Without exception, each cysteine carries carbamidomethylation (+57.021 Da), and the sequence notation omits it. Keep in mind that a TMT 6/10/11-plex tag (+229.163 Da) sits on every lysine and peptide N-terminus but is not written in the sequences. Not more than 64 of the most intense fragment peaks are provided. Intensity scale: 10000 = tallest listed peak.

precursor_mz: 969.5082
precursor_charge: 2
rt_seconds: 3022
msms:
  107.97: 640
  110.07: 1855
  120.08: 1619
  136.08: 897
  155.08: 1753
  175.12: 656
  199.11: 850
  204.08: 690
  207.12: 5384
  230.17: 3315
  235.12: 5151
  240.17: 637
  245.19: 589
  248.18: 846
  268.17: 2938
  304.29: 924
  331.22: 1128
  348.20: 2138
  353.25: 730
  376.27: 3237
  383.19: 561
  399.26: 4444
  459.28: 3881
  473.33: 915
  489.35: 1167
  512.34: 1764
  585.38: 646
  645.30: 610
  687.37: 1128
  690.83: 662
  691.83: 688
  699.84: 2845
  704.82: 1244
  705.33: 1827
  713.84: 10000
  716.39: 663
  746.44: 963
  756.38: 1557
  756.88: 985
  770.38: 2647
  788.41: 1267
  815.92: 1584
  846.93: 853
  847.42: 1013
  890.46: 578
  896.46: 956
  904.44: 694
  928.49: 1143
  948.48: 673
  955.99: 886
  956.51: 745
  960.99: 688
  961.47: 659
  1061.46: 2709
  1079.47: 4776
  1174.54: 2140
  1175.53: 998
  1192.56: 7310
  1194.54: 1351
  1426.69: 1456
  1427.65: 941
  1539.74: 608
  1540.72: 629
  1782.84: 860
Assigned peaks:
245.19 → y2+ +LL
399.26 → y4+ +PG
512.34 → y5+ +L
331.22 → b1+ +T
459.28 → b2+ +Q
1079.47 → b7+
1192.56 → b8+ +L
713.84 → b10++ +PH
1539.74 → b11+ +L
770.38 → b11++
847.42 → b13++ +PG
1061.46 → b7-H2O+
1174.54 → b8-H2O+
1175.53 → b8-NH3+
704.82 → b10-H2O++
705.33 → b10-NH3++
960.99 → precursor-NH3++
155.08 → int PG
207.12 → int PH-CO
235.12 → int PH
268.17 → int LPG
348.20 → int LPH
110.07 → imm H
230.17 → tag ion
Peptide: TQPM[Oxidation]TCDLPHLPGLL
Estimated confidence: high
Runners-up: -
Molecular formula: C82[13C]4H141N20[15N]O25S2; Precursor error: +3.4 ppm; Share of listed intensity explained: 64%; Bonds covered: 7 of 14; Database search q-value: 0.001; Termini: one end was not made by the enzyme; Order not fixed by the main ion series: P3-D7, P9-H10, P12-G13

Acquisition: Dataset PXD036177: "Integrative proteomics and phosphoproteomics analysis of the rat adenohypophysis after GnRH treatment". The origin of the sample is Rattus norvegicus. Experimental condition: material: adenohypophysis; multiplexed conditions: negative control and GnRH (gonadorelin) treated. For digestion, trypsin was used. The fragmentation method was HCD, and the measurements were made on Q Exactive HF.